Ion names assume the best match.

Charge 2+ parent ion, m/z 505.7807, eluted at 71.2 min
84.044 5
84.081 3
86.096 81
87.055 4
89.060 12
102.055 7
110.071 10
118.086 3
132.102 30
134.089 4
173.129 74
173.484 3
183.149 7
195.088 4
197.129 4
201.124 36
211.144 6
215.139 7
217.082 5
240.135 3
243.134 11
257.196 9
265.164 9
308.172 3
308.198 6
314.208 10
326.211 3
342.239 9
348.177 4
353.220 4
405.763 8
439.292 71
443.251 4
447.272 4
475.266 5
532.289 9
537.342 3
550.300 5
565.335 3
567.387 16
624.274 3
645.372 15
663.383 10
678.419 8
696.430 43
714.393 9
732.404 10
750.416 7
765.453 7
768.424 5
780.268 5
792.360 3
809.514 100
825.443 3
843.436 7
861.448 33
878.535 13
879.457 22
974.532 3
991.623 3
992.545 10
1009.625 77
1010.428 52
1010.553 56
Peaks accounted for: 132.102 -> y1, 348.177 -> y3, 768.424 -> y7, 243.134 -> b2, 550.300 -> b5, 663.383 -> b6, 750.416 -> b7, 879.457 -> b8, 443.251 -> y4-H2O, 475.266 -> b4-H2O, 532.289 -> b5-H2O, 645.372 -> b6-H2O, 732.404 -> b7-H2O, 861.448 -> b8-H2O, 102.055 -> a1, 215.139 -> a2, 1010.553 -> precursor, 308.172 -> int. LHG, 84.044 -> imm E-H2O, 86.096 -> imm L/I, 110.071 -> imm H
Proposed peptide: ELLHGISEL (prob. 99%)
Chemical formula: C45H75N11O15
Monoisotopic mass: 1009.5444 Da
Precursor error: +2.4 ppm
Intensity explained: 34%
Bonds covered: 5 of 8
Protein match: TRPM8 channel-associated factor 1 (TCAF1, Q9Y4C2)
Location: 218-226
Neutral mass: 1009.547 Da
Order not fixed by the main ion series: E1-L2, L3-G5
Probable second peptide in the scan: SLIEKPPIL (2+, m/z 505.32): 201.124 -> b2, 314.208 -> b3, 342.239 -> y3, 439.292 -> y4, 567.387 -> y5, 696.430 -> y6, 765.453 -> b7, 809.514 -> y7, 878.535 -> b8

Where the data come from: The sample derives from Homo sapiens. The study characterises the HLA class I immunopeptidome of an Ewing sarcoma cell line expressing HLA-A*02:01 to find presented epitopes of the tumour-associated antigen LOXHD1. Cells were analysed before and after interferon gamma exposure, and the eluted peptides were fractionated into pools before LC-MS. Enzyme: none (no digestion step). Measured on Orbitrap Fusion.